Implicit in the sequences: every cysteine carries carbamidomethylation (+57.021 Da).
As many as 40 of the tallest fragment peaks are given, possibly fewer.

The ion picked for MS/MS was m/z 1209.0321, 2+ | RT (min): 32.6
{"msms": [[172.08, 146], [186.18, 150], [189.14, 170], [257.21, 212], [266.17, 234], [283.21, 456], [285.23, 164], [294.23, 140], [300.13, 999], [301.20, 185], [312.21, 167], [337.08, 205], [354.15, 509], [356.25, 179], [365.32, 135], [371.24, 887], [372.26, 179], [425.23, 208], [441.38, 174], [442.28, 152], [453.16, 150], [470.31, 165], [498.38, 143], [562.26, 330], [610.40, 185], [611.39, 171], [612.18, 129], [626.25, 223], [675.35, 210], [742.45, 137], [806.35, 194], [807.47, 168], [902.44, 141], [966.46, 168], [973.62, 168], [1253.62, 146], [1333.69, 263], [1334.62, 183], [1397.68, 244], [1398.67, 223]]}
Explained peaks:
m/z 294.23: y2 +M[Oxidation]K
m/z 365.32: y3 +A
m/z 172.08: b2 +NG
m/z 300.13: b3 +Q
m/z 371.24: b4 +A
m/z 470.31: b5 +V
m/z 742.45: b8 +GTN
m/z 283.21: b3-NH3
m/z 354.15: b4-NH3
m/z 453.16: b5-NH3
m/z 610.40: y6 or b7-H2O
m/z 372.26: b4 13C
Top hit: NGQAVGTNTIGSSEACM[Oxidation]LGGMAM[Oxidation]K [55%]; NGQAVGTNTIGSSEACMLGGM[Oxidation]AM[Oxidation]K [30%]; NGQAVGTNTIGSSEACM[Oxidation]LGGM[Oxidation]AMK [5%]
Measured neutral mass: 2416.050 Da

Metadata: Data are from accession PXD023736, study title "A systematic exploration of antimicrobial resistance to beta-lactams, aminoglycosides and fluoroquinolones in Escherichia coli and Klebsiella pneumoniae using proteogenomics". The sample was prepared from Escherichia coli. Recorded for this sample: material: cell pellet; medium: Mueller-Hinton II broth; time: overnight culture. Digestion was done with trypsin. Fragmentation was carried out by HCD, with Orbitrap Fusion Lumos as the instrument. Fragment masses are of low resolution, good to about 0.5 m/z.